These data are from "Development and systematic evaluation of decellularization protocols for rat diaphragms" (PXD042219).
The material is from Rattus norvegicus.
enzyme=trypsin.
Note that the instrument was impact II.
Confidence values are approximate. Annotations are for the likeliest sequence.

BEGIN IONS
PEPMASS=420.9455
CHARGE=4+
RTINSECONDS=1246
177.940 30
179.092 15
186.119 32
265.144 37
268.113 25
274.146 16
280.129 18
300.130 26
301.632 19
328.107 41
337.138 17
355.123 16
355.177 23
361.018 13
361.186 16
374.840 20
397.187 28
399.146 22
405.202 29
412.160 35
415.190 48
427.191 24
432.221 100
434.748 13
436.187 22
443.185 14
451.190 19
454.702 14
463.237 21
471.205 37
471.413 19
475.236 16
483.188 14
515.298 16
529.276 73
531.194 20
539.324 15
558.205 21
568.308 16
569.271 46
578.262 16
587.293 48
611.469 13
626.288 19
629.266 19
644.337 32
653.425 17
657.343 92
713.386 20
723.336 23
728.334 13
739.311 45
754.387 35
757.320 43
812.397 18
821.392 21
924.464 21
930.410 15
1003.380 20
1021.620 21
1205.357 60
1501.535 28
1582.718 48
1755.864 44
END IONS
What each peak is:
  361.19 y3
  432.22 y4
  529.28 y5
  265.14 y5^2+
  657.34 y7
  754.39 y8
  924.46 y10
  629.27 b7
  757.32 b9
  415.19 y4-NH3
  569.27 y6-NH3
  355.12 b4-H2O
  483.19 b6-H2O
  739.31 b9-H2O
Call: DGEAGAQGAP(ox)GPAGPAGER
Reliability: 0.40